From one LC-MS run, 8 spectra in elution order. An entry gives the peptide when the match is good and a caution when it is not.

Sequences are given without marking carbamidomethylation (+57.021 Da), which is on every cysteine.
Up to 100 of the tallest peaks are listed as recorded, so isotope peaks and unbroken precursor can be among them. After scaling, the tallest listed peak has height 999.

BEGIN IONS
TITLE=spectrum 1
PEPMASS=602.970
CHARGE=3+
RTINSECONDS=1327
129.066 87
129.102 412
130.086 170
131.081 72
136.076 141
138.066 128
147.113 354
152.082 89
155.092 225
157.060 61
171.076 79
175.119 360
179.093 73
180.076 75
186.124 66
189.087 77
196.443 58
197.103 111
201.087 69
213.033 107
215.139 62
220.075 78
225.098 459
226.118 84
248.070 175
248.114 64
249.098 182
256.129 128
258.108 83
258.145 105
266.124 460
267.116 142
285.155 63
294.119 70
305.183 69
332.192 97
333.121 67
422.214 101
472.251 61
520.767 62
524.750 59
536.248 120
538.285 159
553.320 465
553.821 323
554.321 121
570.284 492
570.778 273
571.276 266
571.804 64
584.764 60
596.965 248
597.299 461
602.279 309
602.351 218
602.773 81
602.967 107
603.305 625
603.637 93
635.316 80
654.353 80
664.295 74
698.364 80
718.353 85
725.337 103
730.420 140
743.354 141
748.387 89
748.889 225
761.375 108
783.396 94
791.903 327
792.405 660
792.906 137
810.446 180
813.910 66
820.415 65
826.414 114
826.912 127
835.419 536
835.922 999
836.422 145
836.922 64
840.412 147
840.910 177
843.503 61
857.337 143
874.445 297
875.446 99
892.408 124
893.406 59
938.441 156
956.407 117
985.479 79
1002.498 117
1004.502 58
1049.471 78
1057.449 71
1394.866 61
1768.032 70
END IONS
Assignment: HSSTSSDGSTITTITRR (99%)
PTMs: none
Chemical formula: C71H123N25O30
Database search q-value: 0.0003
Precursor neutral mass: 1805.888 Da
Peak assignments:
m/z 175.119: y1
m/z 197.103: a2
m/z 225.098: b2
m/z 553.320: y10++
m/z 553.821: y10++ M+1
m/z 554.321: y10++ M+2
m/z 596.965: precursor-H2O+++
m/z 597.299: precursor-H2O+++ M+1
m/z 602.967: precursor+++
m/z 654.353: y12++
m/z 730.420: y6-NH3
m/z 748.387: y14++
m/z 783.396: y15-NH3++
m/z 791.903: y15++
m/z 826.414: y16-H2O++
m/z 826.912: y16-NH3++
m/z 835.419: y16++
m/z 835.922: y16++ M+1
m/z 836.422: y16++ M+2
m/z 836.922: y16++ M+3
m/z 843.503: y7-NH3

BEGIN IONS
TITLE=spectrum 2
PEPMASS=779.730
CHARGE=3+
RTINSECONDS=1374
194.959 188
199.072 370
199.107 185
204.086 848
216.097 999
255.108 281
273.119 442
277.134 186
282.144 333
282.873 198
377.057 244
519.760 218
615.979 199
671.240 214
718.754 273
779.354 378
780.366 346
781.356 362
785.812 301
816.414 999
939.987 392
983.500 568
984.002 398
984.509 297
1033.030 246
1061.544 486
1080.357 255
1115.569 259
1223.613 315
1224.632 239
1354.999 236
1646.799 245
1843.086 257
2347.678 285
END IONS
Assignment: NTGVSPARPSPGTPTTPSGQSAAAK (90%)
PTMs: none
Chemical formula: C97H161N31O36
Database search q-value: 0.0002
Precursor neutral mass: 2336.168 Da
Peak assignments:
m/z 199.072: b2-NH3
m/z 199.107: internal-TP
m/z 216.097: b2
m/z 255.108: b3-H2O
m/z 273.119: b3
m/z 282.144: internal-PSP
m/z 816.414: y9
m/z 939.987: y20++
m/z 983.500: y21++
m/z 984.002: y21++ M+1
m/z 984.509: y21++ M+2
m/z 1033.030: y22++
m/z 1061.544: y23++
m/z 1115.569: y12

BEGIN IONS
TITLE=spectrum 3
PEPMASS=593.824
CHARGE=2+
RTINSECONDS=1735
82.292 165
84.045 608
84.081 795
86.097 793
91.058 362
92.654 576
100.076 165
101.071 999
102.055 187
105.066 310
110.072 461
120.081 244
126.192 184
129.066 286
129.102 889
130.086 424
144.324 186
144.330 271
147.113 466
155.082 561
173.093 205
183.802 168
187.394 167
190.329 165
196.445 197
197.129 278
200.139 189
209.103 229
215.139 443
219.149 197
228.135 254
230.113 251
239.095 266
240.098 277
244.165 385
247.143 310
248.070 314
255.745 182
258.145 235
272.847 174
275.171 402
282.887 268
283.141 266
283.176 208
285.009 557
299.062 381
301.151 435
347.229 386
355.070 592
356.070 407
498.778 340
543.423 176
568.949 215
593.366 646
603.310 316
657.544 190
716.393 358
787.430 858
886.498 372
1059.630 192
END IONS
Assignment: ATQVALDNVQK (99%)
PTMs: none
Chemical formula: C50H87N15O18
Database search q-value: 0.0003
Precursor neutral mass: 1185.633 Da
Peak assignments:
m/z 84.045: imm Q-NH3
m/z 84.081: imm K-NH3
m/z 86.097: imm L/I
m/z 101.071: imm Q
m/z 129.102: y1-H2O
m/z 130.086: y1-NH3
m/z 147.113: y1
m/z 155.082: b2-H2O
m/z 173.093: b2
m/z 258.145: y2-NH3
m/z 275.171: y2
m/z 283.141: b3-H2O
m/z 301.151: b3
m/z 498.778: y9-H2O++
m/z 603.310: y5
m/z 716.393: y6
m/z 787.430: y7
m/z 886.498: y8

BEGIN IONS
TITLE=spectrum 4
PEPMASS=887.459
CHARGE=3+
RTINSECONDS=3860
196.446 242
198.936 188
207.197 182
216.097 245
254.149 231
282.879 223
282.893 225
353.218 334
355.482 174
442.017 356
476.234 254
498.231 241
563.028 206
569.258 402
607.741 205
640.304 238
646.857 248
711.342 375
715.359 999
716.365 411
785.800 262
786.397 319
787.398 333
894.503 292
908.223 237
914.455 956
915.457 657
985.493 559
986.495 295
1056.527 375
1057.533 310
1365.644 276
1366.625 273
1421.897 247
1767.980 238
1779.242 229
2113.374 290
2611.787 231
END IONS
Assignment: LASVPAGGAVAAPSAAGGGAAAAGAAPAAAEEK (60%)
Precursor neutral mass: 2659.355 Da
Peak assignments:
m/z 254.149: b3-H2O
m/z 353.218: b4-H2O
m/z 476.234: y4
m/z 569.258: internal-PAAAEE
m/z 715.359: y7
m/z 716.365: y7 M+1
m/z 786.397: y8
m/z 894.503: b11
m/z 914.455: y10
m/z 915.457: y10 M+1
m/z 985.493: y11
m/z 986.495: y11 M+1
m/z 1056.527: y12
m/z 1057.533: y12 M+1

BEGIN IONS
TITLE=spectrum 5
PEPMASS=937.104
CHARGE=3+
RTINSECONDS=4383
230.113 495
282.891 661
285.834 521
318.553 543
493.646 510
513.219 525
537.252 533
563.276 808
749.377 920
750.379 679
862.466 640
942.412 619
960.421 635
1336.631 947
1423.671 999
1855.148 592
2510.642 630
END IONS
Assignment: TQSQEDLSAPSELSGSTDNLSVNSNTK (90%)
PTMs: none
Chemical formula: C112H185N33O51
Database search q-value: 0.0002
Precursor neutral mass: 2808.290 Da
Peak assignments:
m/z 230.113: b2
m/z 563.276: y5
m/z 749.377: y7
m/z 750.379: y7 M+1
m/z 862.466: y8
m/z 942.412: b9-H2O
m/z 960.421: b9
m/z 1336.631: y13
m/z 1423.671: y14

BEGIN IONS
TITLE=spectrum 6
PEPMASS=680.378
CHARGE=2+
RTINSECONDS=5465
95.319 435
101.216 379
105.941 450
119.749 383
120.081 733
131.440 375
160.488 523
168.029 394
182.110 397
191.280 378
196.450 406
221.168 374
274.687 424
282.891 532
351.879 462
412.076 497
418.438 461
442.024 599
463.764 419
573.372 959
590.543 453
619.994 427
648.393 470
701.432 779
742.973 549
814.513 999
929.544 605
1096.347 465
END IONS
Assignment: LSTEDLQLVVSR (90%)
PTMs: none
Chemical formula: C58H102N16O21
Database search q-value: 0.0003
Precursor neutral mass: 1358.741 Da
Peak assignments:
m/z 573.372: y5
m/z 701.432: y6
m/z 814.513: y7
m/z 929.544: y8

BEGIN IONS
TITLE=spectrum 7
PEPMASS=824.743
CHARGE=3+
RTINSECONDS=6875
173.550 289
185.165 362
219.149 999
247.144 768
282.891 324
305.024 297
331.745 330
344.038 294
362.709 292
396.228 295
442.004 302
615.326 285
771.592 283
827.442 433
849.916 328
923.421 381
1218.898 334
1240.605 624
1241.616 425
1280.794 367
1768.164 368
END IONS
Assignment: VFVLDEADVMIATQGHQDQSIR (60%)
Precursor neutral mass: 2471.207 Da
Peak assignments:
m/z 219.149: a2
m/z 247.144: b2
m/z 849.916: y15++
m/z 923.421: y8-NH3
m/z 1240.605: y11
m/z 1241.616: y11 M+1

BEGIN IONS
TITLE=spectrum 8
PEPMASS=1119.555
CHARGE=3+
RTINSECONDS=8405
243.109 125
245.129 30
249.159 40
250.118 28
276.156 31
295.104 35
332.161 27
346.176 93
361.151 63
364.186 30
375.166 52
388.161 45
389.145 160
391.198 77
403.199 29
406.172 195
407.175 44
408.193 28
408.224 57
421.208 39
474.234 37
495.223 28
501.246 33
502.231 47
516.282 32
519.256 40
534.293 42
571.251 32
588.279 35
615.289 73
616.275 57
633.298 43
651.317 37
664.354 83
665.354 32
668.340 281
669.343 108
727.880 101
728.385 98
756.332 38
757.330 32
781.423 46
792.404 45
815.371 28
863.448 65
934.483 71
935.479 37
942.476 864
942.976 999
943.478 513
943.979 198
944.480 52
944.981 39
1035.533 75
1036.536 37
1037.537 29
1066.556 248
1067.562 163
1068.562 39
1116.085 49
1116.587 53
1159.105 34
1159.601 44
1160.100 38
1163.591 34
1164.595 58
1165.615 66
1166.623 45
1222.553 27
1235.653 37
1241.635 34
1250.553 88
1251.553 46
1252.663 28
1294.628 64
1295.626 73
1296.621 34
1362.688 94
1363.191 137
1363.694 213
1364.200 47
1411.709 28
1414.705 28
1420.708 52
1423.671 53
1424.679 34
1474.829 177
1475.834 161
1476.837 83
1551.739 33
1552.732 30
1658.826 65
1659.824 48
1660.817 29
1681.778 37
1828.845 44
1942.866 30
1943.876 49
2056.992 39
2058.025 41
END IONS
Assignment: QNYLNPFYSPAYSEAHPVLVPSTLPYNFK (90%)
PTMs: none
Chemical formula: C160H226N36O44
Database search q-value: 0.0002
Precursor neutral mass: 3355.643 Da
Peak assignments:
m/z 243.109: b2
m/z 332.161: internal-PAY
m/z 375.166: internal-PYN
m/z 388.161: b3-H2O
m/z 389.145: b3-NH3
m/z 391.198: y3-NH3
m/z 406.172: b3
m/z 407.175: b3 M+1
m/z 408.193: internal-PFY
m/z 408.224: y3
m/z 495.223: internal-PFYS
m/z 501.246: b4-H2O
m/z 502.231: b4-NH3
m/z 519.256: b4
m/z 615.289: b5-H2O
m/z 616.275: b5-NH3
m/z 633.298: b5
m/z 651.317: y5-NH3
m/z 668.340: y5
m/z 669.343: y5 M+1
m/z 781.423: y6
m/z 1066.556: y9
m/z 1067.562: y9 M+1
m/z 1068.562: y9 M+2
m/z 1159.105: y21++
m/z 1159.601: y21++ M+1
m/z 1160.100: y21++ M+2
m/z 1165.615: y10
m/z 1166.623: y10 M+1
m/z 1362.688: y24++
m/z 1363.191: y24++ M+1
m/z 1363.694: y24++ M+2
m/z 1364.200: y24++ M+3
m/z 1474.829: y13
m/z 1475.834: y13 M+1
m/z 1476.837: y13 M+2

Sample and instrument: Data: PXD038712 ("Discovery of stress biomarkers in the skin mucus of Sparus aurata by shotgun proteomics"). This one is from Sparus aurata. Sample details: material: skin mucus; treatment: hypoxia. The peptides come from proteins digested with trypsin. The peptides were measured on Q Exactive.